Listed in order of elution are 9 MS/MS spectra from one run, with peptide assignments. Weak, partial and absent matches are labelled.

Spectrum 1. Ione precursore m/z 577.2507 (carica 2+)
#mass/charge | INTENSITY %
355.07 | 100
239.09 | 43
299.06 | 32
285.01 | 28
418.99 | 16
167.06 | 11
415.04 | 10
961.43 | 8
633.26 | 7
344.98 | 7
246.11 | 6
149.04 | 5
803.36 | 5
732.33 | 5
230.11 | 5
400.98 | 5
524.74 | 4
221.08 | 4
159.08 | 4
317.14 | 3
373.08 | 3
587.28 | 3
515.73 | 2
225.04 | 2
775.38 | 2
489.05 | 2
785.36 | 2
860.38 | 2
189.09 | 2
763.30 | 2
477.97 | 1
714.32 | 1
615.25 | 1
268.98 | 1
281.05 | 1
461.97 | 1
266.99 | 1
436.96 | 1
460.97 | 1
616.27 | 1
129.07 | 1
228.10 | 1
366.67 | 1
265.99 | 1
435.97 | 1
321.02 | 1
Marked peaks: none made
Ranking: none found

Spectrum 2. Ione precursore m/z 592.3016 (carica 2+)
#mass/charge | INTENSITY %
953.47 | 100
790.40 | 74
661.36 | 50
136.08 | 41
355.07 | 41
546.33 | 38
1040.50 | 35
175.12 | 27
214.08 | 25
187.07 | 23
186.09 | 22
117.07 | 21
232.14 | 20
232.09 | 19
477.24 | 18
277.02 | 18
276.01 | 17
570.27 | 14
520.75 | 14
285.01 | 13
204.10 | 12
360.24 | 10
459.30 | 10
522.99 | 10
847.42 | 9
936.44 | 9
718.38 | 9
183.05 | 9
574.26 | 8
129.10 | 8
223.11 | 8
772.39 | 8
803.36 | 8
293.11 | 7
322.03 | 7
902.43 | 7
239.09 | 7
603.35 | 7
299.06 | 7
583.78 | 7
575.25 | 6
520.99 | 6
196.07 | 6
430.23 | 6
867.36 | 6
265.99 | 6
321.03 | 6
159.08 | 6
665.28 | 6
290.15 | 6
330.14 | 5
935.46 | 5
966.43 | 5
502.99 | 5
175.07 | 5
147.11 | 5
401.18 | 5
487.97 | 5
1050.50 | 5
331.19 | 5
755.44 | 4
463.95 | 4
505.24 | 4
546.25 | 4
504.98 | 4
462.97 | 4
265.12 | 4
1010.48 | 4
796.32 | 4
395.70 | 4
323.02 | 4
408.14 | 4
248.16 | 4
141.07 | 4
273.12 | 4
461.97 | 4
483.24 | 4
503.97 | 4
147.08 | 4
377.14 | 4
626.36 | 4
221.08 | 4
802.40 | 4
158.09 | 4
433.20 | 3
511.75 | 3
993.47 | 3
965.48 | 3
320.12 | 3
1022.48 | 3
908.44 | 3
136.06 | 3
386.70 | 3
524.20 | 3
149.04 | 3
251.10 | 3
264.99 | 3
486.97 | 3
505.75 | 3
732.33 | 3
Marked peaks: none made
Ranking: no reliable match

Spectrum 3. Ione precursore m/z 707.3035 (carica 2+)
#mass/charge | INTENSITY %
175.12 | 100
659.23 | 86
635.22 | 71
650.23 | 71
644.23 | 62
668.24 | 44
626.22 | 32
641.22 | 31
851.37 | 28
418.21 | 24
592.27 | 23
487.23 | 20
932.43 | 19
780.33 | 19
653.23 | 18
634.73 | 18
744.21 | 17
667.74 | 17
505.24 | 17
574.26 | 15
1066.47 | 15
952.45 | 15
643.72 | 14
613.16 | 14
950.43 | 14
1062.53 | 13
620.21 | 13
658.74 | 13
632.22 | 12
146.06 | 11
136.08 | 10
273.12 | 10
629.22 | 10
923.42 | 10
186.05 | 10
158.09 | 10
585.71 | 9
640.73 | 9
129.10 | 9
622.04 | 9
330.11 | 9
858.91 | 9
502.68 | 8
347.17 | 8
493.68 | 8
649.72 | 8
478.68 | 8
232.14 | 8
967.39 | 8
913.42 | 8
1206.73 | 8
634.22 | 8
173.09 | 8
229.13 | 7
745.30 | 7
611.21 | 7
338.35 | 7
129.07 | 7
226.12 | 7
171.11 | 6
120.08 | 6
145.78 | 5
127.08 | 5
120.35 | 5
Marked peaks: none made
Ranking: no peptide assigned

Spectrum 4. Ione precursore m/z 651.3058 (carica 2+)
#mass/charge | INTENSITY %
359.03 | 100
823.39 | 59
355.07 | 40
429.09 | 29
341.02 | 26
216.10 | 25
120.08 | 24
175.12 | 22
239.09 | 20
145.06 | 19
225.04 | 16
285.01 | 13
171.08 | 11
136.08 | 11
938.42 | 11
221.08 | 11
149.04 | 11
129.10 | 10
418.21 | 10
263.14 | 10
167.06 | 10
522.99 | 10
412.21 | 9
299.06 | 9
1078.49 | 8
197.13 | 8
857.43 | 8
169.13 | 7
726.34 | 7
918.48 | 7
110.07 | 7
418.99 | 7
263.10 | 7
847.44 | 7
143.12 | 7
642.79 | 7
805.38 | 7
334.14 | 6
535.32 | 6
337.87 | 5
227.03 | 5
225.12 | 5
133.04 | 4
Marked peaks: none made
Ranking: unidentified

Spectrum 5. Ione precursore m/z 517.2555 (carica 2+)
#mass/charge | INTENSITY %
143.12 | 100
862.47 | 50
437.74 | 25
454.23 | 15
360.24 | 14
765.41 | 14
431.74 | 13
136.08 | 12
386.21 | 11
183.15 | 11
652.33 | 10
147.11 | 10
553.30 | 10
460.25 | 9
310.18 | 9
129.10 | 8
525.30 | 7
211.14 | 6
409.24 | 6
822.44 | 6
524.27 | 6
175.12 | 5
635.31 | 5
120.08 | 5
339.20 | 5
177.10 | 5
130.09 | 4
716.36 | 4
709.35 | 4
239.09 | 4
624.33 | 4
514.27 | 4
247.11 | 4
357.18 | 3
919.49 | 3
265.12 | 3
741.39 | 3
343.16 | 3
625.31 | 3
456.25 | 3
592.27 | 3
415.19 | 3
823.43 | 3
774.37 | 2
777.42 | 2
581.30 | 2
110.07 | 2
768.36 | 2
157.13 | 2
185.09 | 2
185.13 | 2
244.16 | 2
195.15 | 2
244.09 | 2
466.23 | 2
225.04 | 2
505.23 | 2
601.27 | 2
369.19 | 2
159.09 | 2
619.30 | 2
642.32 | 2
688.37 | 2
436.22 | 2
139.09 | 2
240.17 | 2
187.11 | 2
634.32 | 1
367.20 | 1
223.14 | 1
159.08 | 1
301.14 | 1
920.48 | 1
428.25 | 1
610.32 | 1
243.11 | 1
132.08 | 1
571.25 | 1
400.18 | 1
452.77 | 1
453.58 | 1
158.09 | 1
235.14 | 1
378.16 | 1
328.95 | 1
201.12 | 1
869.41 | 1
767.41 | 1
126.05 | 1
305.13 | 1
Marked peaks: y1 +K at 147.11, y2 +Y at 310.18, y3 +G at 367.20, y4 +F at 514.27, y6 +VQ at 741.39, y1-18 at 129.10, y1-17 at 130.09, a2 at 265.12, immonium F at 120.08, immonium Y at 136.08
Ranking: {"EYVQFGYK": 0.85}
Mods: none

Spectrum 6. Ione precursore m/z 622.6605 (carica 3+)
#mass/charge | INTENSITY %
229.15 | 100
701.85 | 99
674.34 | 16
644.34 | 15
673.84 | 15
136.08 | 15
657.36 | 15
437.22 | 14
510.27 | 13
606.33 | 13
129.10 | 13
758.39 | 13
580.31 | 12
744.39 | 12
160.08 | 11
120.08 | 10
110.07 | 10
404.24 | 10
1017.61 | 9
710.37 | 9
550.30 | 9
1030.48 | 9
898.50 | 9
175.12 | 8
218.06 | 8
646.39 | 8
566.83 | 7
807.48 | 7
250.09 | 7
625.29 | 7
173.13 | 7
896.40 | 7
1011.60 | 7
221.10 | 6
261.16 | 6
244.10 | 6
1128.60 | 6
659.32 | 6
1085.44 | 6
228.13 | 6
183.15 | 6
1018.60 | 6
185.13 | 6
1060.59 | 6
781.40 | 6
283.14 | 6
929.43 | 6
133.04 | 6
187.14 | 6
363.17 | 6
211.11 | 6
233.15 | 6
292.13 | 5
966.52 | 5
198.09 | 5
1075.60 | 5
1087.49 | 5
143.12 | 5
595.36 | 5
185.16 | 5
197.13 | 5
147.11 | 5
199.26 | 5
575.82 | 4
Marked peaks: none made
Ranking: unassigned

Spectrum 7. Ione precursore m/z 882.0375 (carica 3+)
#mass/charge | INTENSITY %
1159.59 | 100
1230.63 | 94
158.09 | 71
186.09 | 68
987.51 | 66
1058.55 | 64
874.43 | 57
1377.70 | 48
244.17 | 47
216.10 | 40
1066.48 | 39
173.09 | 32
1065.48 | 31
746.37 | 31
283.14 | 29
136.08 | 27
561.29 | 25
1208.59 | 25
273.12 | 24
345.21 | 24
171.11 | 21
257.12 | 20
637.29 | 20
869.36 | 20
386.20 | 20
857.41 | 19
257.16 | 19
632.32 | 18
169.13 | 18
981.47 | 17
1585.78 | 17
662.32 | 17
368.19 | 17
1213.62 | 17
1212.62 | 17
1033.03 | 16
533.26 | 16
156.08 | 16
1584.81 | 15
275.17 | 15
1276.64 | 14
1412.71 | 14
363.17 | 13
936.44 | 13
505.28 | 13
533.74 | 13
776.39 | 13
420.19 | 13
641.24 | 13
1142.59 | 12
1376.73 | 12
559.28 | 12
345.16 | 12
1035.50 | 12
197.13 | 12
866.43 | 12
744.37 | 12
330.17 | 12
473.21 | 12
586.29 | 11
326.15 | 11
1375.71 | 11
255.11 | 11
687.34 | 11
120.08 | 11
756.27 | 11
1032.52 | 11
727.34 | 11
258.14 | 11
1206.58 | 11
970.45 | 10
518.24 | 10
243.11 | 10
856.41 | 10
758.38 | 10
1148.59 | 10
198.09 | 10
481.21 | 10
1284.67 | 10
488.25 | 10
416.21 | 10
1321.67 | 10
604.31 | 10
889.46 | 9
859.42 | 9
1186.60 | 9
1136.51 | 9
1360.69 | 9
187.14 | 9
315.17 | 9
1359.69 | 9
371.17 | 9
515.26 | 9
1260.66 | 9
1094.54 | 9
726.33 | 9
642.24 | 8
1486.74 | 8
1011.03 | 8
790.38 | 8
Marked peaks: none made
Ranking: unidentified
Several fragments fit a peptide of similar m/z: LGSQFATAIQNASETPK (2+, m/z 881.95): b2 at 171.11, y2 at 244.17, b3 at 258.14, y3 at 345.21, b4 at 386.20, y5 at 561.29, b6 at 604.31, y6 at 632.32, y7 at 746.37, y8 at 874.43, y9 at 987.51, y10 at 1058.55, y11 at 1159.59, y12 at 1230.63, y13 at 1377.70

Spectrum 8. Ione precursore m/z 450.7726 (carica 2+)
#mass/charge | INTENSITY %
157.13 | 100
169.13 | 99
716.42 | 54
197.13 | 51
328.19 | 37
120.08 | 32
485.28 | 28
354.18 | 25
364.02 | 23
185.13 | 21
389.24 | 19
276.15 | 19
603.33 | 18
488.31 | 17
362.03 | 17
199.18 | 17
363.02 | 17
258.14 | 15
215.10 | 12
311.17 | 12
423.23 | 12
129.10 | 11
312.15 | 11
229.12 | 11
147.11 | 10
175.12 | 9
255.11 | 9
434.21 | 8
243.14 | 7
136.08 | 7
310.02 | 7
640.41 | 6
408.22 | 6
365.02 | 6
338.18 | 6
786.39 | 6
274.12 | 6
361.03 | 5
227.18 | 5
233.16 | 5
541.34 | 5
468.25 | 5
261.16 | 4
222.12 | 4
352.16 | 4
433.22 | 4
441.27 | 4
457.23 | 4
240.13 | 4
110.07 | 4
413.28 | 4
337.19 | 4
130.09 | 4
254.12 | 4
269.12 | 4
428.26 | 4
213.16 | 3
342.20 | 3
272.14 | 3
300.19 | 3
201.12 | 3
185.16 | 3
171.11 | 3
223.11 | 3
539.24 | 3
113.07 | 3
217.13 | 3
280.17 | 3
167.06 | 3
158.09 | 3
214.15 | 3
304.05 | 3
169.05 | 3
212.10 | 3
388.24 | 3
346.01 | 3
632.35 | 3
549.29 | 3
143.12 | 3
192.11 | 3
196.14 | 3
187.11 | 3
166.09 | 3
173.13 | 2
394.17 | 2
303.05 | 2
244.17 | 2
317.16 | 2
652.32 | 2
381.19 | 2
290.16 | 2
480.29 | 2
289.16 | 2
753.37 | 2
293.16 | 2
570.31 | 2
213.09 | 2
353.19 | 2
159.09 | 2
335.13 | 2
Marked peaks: y1 +K at 147.11, y2 +E at 276.15, y3 +L at 389.24, y4 +V at 488.31, y5 +D at 603.33, y6 +L at 716.42, b2 +AI at 185.13, y1-18 at 129.10, y1-17 at 130.09, y2-18 at 258.14, a2 at 157.13, internal-LDV at 328.19, internal-ILD at 342.20, internal-ILDV at 441.27, internal-DVLE at 457.23
Ranking: {"AILDVLEK": 0.95}
Mods: none

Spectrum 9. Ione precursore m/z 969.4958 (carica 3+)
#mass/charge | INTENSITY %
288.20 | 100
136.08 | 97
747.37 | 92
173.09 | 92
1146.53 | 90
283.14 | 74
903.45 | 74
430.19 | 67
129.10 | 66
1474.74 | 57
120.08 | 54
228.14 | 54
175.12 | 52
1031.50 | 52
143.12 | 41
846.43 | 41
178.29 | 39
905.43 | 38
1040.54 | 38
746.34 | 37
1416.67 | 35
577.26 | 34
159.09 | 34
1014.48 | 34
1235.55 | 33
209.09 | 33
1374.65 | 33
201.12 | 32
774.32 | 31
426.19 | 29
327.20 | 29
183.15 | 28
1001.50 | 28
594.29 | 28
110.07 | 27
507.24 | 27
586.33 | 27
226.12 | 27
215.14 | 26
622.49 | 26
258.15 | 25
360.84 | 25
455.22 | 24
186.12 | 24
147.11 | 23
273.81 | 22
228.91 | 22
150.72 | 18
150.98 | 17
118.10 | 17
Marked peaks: y1 +R at 175.12, y2 +I at 288.20, y6 at 747.37, y7 +V at 846.43, y8 +G at 903.45, y9 +Q at 1031.50, y10 +D at 1146.53, y13 +TNL at 1474.74, b3 +AVG at 228.14, b4 +V at 327.20, y9-17 at 1014.48, a2 at 143.12, immonium Y at 136.08
Ranking: {"AVGVSGVEVGTTVYITNLDQGVTNEDIR": 0.90}
Mods: none

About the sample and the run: The sample was obtained from Arabidopsis thaliana. The study asks how blue light intensity reaches the Arabidopsis circadian clock, showing that CRY2 binds the clock protein PRR9 and limits its phosphorylation. Immunoprecipitation-mass spectrometry of PRR9-GFP from blue-light-exposed transgenic seedlings, in biological replicates, was used to map in vivo PRR9 phosphorylation sites. Two-week-old PRR9:PRR9-GFP seedlings, 5 h blue light; GFP-Trap immunoprecipitation, on-bead trypsin digestion; 20 cm EASY-Spray C18 nanoLC, 75 min gradient; Orbitrap Fusion Lumos DDA with HCD; Proteome Discoverer 2.4 with phosphorylation as variable modification. Experimental condition: genotype: PRR9:PRR9-GFP transgenic; material: seedlings; treatment: blue light 40 µmol m-2 s-1; time: 5 h blue light from ZT0 (ZT5); medium: MS medium with 3% sucrose; extract: GFP-Trap immunoprecipitation of PRR9-GFP, on-bead trypsin digest. enzyme=trypsin. For these measurements the instrument was Orbitrap Fusion Lumos and fragmentation was done by HCD.